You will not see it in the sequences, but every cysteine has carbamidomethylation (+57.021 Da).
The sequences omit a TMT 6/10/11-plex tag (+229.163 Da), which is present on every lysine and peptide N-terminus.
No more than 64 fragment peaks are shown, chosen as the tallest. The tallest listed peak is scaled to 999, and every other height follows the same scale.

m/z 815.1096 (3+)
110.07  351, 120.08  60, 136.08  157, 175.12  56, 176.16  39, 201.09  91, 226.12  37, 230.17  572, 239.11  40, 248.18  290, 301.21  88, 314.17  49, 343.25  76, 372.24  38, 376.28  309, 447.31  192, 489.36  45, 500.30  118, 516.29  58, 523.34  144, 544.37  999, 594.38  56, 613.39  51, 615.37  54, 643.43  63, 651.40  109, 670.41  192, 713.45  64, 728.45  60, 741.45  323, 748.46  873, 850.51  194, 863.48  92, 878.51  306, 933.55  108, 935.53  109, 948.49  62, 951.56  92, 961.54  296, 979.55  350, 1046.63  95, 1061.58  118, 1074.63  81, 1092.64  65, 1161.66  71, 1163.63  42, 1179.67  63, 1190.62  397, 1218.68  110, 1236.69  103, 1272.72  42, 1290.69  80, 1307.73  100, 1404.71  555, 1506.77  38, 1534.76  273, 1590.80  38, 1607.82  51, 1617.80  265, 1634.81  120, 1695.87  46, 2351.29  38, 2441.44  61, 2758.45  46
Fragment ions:
| m/z | ion |
|---|---|
| 376.28 | y1 +K |
| 523.34 | y2 +F |
| 594.38 | y3 +A |
| 651.40 | y4 +G |
| 748.46 | y5 +P |
| 863.48 | y6 +D |
| 301.21 | b1 +A |
| 372.24 | b2 +A |
| 500.30 | b3 +Q |
| 613.39 | b4 +I |
| 670.41 | b5 +G |
| 741.45 | b6 +A |
| 878.51 | b7 +H |
| 979.55 | b8 +T |
| 1092.64 | b9 +L |
| 1179.67 | b10 +S |
| 1236.69 | b11 +G |
| 1307.73 | b12 +A |
| 1695.87 | b15 +CLD |
| 1190.62 | y9-NH3 |
| 961.54 | b8-H2O |
| 1074.63 | b9-H2O |
| 1161.66 | b10-H2O |
| 1218.68 | b11-H2O |
| 713.45 | a6 |
| 850.51 | a7 |
| 951.56 | a8 |
| 226.12 | int PGA |
| 239.11 | int HT |
| 110.07 | immonium H |
| 120.08 | immonium F |
| 230.17 | intact tag |
Proposed sequence: AAQIGAHTLSGACLDPGAFK, probability 99%
PTMs: only the fixed ones; Monoisotopic mass: 2442.3095 Da; Precursor error: -1.0 ppm; Cleavages seen: 18 of 19; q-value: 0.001; Organism: Homo sapiens; Order taken from the database: C13-L14

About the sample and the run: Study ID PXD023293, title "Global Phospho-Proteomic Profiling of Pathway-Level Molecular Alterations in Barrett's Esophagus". The sample originates from Homo sapiens. Conditions of this sample: material: esophageal biopsy; multiplexed: Barrett's esophagus, paired adjacent normal and non-Barrett's control biopsies. Digestion: trypsin. Recorded on Q Exactive HF-X. Fragment peaks have been charge-reduced to 1+ wherever their charge could be determined.